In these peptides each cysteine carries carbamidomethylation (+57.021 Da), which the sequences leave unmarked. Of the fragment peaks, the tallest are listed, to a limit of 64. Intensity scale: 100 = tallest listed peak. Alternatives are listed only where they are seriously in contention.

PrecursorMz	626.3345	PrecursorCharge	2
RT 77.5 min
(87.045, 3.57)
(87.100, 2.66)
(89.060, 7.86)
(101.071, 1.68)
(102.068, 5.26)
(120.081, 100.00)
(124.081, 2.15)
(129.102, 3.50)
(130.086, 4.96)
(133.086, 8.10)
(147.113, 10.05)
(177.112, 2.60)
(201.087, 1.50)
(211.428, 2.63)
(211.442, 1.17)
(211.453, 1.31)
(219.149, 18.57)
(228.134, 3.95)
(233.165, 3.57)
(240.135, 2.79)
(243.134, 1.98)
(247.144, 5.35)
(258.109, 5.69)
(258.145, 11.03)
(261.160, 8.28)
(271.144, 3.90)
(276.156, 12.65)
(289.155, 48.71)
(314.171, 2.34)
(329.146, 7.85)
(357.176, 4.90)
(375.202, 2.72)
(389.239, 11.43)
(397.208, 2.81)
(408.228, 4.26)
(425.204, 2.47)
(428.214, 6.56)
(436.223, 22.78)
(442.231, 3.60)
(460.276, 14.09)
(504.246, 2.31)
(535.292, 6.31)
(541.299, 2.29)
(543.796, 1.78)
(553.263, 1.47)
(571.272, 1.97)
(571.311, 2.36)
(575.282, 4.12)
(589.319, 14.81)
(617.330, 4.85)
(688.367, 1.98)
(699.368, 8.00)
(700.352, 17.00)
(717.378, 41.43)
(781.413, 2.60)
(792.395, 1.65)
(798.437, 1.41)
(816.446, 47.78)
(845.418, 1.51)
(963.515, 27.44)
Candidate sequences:
1. (fo)-FLFVQEAIEK: high, 85%
Monoisotopic mass: 1250.6547 Da
Matched intensity: 88%
Bond coverage: 8 of 9
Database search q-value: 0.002
Protein's organism: Synechocystis sp.
Observed mass: 1250.654 Da
Stretches of unproven order: F1-L2
Fragment annotation:
(87.045, 3.57) (n/a)
(87.100, 2.66) (n/a)
(89.060, 7.86) (n/a)
(101.071, 1.68) (imm(Q))
(102.068, 5.26) (n/a)
(120.081, 100.00) (imm(F))
(124.081, 2.15) (n/a)
(129.102, 3.50) (y1-H2O)
(130.086, 4.96) (y1-NH3)
(133.086, 8.10) (n/a)
(147.113, 10.05) (y1)
(177.112, 2.60) (n/a)
(201.087, 1.50) (internal EA)
(211.428, 2.63) (n/a)
(211.442, 1.17) (n/a)
(211.453, 1.31) (n/a)
(219.149, 18.57) (internal FV-CO)
(228.134, 3.95) (internal VQ)
(233.165, 3.57) (n/a)
(240.135, 2.79) (n/a)
(243.134, 1.98) (internal IE)
(247.144, 5.35) (internal FV)
(258.109, 5.69) (internal QE)
(258.145, 11.03) (y2-H2O)
(261.160, 8.28) (a2)
(271.144, 3.90) (b2-H2O)
(276.156, 12.65) (y2)
(289.155, 48.71) (b2)
(314.171, 2.34) (internal EAI)
(329.146, 7.85) (internal QEA)
(357.176, 4.90) (internal VQE)
(375.202, 2.72) (internal FVQ)
(389.239, 11.43) (y3)
(397.208, 2.81) (n/a)
(408.228, 4.26) (a3)
(425.204, 2.47) (n/a)
(428.214, 6.56) (internal VQEA)
(436.223, 22.78) (b3)
(442.231, 3.60) (internal QEAI)
(460.276, 14.09) (y4)
(504.246, 2.31) (internal FVQE)
(535.292, 6.31) (b4)
(541.299, 2.29) (n/a)
(543.796, 1.78) (n/a)
(553.263, 1.47) (n/a)
(571.272, 1.97) (n/a)
(571.311, 2.36) (y5-H2O)
(575.282, 4.12) (n/a)
(589.319, 14.81) (y5)
(617.330, 4.85) (p-H2O^2)
(688.367, 1.98) (n/a)
(699.368, 8.00) (y6-H2O)
(700.352, 17.00) (y6-NH3)
(717.378, 41.43) (y6)
(781.413, 2.60) (n/a)
(792.395, 1.65) (b6)
(798.437, 1.41) (y7-H2O)
(816.446, 47.78) (y7)
(845.418, 1.51) (b7-H2O)
(963.515, 27.44) (y8)

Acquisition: The sample analysed here came from Synechocystis sp. PCC 6803 substr. GT-I. The sample: strain: PCC 6803 substrain GT-I; material: cells; medium: BG-11; setting: turbidostat photobioreactor, artificial day-night light regime, 7% CO2. Cleaved with trypsin. The mass spectrometer used was Q Exactive HF, with HCD as the fragmentation method.